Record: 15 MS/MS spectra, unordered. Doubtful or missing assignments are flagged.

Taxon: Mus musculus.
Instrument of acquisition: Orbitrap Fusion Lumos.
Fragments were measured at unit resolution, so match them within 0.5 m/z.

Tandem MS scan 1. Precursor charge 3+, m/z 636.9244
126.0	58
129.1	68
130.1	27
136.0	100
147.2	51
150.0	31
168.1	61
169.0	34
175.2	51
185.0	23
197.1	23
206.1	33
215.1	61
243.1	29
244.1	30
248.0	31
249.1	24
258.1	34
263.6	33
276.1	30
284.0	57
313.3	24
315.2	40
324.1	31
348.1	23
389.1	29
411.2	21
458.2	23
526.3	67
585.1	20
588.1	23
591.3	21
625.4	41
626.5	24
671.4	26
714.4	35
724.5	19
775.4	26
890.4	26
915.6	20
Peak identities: none
Best match: unknown

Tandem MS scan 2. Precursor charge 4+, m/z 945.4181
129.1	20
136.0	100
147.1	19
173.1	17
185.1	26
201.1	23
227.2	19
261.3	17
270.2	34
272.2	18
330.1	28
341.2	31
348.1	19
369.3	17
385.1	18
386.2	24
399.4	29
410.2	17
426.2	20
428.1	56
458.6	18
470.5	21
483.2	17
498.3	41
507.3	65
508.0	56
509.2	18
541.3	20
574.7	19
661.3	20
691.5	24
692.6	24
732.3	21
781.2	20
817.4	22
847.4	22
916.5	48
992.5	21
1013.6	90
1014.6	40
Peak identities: none
Best match: unknown

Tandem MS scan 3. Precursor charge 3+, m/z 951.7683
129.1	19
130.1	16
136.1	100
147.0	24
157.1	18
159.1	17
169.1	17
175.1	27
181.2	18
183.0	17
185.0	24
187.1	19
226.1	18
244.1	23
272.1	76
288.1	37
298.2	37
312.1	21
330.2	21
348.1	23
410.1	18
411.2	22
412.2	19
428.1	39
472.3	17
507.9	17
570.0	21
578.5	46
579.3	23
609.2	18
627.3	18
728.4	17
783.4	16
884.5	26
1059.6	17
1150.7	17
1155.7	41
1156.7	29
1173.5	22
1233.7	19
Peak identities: none
Best match: unknown

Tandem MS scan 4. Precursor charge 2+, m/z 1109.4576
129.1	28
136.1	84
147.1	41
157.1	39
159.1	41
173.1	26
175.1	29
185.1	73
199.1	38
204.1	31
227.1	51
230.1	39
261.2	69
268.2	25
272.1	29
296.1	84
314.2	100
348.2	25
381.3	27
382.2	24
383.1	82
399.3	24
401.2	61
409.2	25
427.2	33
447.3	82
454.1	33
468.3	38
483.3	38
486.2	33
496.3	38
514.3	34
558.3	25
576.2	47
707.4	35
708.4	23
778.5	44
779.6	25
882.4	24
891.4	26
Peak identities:
147.1 y1
204.1 y2
261.2 y3
447.3 y4
576.2 y5
707.4 y6
778.5 y7
891.4 y8
185.1 b2
314.2 b3
401.2 b4
514.3 b5
129.1 y1-H2O
558.3 y5-H2O
296.1 b3-H2O
383.1 b4-H2O
496.3 b5-H2O
157.1 a2
159.1 W immonium
779.6 y7 isotope
Best match: SPESLSS[+79.9663]PAM[+15.9949]EDLAMEWGGK
ID confidence: fair
Next best: SPESLS[+79.9663]SPAM[+15.9949]EDLAMEWGGK - speculative
Positional isomers that this scan does not fully resolve.

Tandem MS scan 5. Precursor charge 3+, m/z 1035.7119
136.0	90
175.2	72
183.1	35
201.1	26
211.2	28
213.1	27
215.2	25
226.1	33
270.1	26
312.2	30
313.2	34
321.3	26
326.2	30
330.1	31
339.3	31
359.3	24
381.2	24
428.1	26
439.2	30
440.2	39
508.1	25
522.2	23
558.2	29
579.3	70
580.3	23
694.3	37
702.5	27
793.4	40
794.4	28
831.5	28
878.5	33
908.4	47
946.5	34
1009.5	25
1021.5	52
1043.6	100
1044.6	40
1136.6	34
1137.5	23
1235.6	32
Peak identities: none
Best match: no confident match

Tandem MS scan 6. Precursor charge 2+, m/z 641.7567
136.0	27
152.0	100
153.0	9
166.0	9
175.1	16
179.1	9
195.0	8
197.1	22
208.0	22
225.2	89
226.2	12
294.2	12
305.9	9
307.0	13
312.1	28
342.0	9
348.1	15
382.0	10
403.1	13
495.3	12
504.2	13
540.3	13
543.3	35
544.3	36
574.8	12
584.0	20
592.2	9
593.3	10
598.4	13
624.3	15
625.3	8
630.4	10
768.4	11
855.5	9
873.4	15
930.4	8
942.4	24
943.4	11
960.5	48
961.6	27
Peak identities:
175.1 y1
543.3 y5
598.4 y11 2+
225.2 b2
312.1 b3
873.4 y9-H3PO4
960.5 y10-H3PO4
294.2 b3-H2O
197.1 a2
961.6 y10-H3PO4 isotope
Best match: SHSSSSS[+79.9663]PSPSR
ID confidence: speculative
Next best: SHSS[+79.9663]SSSPSPSR - speculative; SHSSSS[+79.9663]SPSPSR - speculative; SHSSS[+79.9663]SSPSPSR - speculative
Positional isomers that this scan does not fully resolve.

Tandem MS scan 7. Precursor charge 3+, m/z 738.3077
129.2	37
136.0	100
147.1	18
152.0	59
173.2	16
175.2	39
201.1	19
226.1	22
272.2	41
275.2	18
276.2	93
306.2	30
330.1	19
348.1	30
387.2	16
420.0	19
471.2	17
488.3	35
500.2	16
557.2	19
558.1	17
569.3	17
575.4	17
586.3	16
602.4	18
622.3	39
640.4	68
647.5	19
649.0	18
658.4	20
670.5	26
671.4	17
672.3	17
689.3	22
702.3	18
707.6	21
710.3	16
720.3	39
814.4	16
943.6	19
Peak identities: none
Best match: no peptide assigned

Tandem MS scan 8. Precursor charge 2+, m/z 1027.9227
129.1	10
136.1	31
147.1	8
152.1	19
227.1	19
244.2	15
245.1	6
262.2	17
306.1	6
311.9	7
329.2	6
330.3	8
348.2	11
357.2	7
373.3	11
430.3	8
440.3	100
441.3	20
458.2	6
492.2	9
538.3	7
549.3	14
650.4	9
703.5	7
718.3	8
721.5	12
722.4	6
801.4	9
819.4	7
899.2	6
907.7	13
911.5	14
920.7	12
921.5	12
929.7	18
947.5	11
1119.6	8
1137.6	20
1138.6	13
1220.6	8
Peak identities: none
Best match: none found

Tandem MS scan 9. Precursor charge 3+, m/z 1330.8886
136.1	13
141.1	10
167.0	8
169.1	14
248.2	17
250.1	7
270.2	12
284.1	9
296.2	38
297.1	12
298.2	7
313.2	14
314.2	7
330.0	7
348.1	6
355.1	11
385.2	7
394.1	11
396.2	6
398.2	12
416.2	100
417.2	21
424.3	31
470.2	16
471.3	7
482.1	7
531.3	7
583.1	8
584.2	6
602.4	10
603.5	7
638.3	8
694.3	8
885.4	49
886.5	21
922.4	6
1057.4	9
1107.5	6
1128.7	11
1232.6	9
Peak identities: none
Best match: unassigned

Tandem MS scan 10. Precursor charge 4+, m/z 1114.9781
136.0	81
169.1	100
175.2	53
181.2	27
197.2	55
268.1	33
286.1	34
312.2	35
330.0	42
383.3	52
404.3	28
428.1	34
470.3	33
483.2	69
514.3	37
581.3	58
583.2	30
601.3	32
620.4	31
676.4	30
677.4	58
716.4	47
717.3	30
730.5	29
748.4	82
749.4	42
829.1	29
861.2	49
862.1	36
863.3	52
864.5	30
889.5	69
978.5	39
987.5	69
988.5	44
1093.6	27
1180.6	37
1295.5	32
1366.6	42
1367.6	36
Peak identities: none
Best match: no reliable match

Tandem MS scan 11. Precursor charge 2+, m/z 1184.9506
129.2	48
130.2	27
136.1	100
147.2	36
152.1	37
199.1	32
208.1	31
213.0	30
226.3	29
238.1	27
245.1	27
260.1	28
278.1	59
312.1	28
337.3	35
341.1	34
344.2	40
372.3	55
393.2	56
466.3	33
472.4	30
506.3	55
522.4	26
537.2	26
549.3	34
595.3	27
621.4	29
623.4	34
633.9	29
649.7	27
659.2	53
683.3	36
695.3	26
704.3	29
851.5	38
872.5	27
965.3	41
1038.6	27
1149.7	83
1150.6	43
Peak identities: none
Best match: unidentified

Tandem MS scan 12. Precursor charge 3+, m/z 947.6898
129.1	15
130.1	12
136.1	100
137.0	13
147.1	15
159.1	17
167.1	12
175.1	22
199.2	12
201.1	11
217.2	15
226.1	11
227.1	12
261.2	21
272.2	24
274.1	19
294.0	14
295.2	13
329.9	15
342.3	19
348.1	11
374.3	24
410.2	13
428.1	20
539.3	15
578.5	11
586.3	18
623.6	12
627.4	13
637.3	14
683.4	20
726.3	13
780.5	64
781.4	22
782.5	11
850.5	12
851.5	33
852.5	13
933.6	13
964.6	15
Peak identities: none
Best match: no peptide assigned

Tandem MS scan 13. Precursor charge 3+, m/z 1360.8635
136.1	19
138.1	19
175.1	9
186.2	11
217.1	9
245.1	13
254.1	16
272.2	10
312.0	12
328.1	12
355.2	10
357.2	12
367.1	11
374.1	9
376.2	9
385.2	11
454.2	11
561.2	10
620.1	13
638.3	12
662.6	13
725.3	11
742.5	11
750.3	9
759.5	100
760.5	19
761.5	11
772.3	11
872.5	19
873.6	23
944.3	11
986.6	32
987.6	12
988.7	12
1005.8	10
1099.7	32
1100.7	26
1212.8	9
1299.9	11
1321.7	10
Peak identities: none
Best match: none found

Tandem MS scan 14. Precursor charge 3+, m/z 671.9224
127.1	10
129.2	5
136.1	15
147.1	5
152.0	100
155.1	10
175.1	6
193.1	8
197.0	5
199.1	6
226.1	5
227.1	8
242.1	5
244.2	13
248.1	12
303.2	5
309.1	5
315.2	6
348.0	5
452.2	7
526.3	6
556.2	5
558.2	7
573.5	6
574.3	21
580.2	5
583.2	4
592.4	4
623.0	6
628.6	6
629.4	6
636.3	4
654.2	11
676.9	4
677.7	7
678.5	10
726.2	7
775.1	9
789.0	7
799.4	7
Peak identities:
147.1 y1
244.2 y2
315.2 y3
678.5 y6
155.1 b2
129.2 y1-H2O
127.1 a2
Best match: GPS[+79.9663]PEGSSSSESS[+79.9663]PEHAPK
ID confidence: speculative
Next best: GPSPEGSS[+79.9663]SSESS[+79.9663]PEHAPK - speculative; GPSPEGS[+79.9663]SSSESS[+79.9663]PEHAPK - speculative; GPSPEGSSS[+79.9663]SESS[+79.9663]PEHAPK - speculative
Positional isomers that this scan does not fully resolve.

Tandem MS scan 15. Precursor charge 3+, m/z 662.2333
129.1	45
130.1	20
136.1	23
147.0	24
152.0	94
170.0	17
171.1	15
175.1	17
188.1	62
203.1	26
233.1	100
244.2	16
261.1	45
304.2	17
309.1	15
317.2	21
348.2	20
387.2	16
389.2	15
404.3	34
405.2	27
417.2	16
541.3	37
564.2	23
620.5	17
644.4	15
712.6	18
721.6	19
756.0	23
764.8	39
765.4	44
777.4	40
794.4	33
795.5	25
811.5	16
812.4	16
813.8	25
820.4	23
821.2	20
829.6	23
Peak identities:
147.0 y1
317.2 y3
404.3 y4
541.3 y5
304.2 y8 3+
261.1 b2
348.2 b3
129.1 y1-H2O
812.4 y8-H3PO4
813.8 y15-H3PO4 2+
233.1 a2
Best match: MESDS[+79.9663]DSDKSS[+79.9663]DHSGLK
ID confidence: speculative
Next best: MESDS[+79.9663]DSDKS[+79.9663]SDHSGLK - speculative; MESDSDS[+79.9663]DKSS[+79.9663]DHSGLK - speculative; MES[+79.9663]DSDSDKSS[+79.9663]DHSGLK - speculative
Positional isomers that this scan does not fully resolve.